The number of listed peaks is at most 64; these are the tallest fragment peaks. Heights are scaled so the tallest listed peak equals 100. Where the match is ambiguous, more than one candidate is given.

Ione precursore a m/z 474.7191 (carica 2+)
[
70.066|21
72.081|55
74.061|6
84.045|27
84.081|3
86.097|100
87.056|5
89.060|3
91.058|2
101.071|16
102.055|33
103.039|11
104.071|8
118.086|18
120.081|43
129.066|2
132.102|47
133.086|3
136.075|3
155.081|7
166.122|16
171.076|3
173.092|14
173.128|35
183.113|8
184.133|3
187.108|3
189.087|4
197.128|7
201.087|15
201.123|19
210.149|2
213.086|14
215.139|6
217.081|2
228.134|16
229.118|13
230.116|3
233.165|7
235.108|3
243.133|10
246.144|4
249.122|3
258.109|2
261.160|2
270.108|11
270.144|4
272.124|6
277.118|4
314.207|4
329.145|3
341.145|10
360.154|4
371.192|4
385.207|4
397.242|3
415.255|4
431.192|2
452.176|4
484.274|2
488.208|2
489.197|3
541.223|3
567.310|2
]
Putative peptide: AEAGPDFEL (0.95)
Mods: none | Formula: C42H61N9O16 | Calculated mass: 947.4236 Da | Precursor error: +0.0 ppm | Matched intensity: 50% | Bonds covered: 5 of 8 | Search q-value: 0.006 | Protein: Rhotekin (RTKN, Q9BST9) | Species: Homo sapiens | Residues whose order the peaks leave open: A1-E2, P5-D6, F7-E8
Fragment annotation: y1 132.102, b2 201.087, b3 272.124, b4 329.145, b6 541.223, y2-H2O 243.133, a2 173.092, EAG internal 258.109, GPD internal 270.108, AGPD internal 341.145, PDF internal 360.154, PDFE internal 489.197, imm(P) 70.066, imm(E-H2O) 84.045, imm(L/I) 86.097, imm(E) 102.055, imm(F) 120.081

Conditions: Species sampled: Homo sapiens. Sample conditions: material: kidney tumour tissue; clinical group: renal cell carcinoma; extract: HLA class I immunopeptides (W6/32 immunoprecipitation); fraction: 4. These are peptides measured without any protease digest. Instrument: Q Exactive HF.